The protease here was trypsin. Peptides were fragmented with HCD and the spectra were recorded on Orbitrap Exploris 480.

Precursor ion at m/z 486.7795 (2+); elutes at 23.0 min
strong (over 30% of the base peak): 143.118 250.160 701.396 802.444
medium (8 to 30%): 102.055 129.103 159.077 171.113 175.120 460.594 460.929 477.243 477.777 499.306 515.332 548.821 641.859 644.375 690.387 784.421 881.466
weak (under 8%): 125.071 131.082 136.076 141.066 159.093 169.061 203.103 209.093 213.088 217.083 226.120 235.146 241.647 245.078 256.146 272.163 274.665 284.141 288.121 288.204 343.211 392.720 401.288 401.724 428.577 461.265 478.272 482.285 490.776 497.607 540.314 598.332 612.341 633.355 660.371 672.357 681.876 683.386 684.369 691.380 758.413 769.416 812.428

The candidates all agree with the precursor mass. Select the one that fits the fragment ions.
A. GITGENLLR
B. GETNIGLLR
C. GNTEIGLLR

Candidate A: GITGENLLR. The b and y ion matches total 10 for A, 4 for B and 3 for C.

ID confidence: 99%
Peak assignments: y1 = 175.120, y2 = 288.204, y3 = 401.288, y4 = 515.332, y5 = 644.375, y6 = 701.396, y7 = 802.444, y7^2 = 401.724, b2 = 171.113, b3 = 272.163, y6-18 = 683.386, y6-17 = 684.369, y7-18^2 = 392.720, a2 = 143.118, prec-18^2 = 477.777, internal-TG-28 = 131.082, internal-TG-18 = 141.066, internal-TG = 159.077, internal-TGE = 288.121, immonium E = 102.055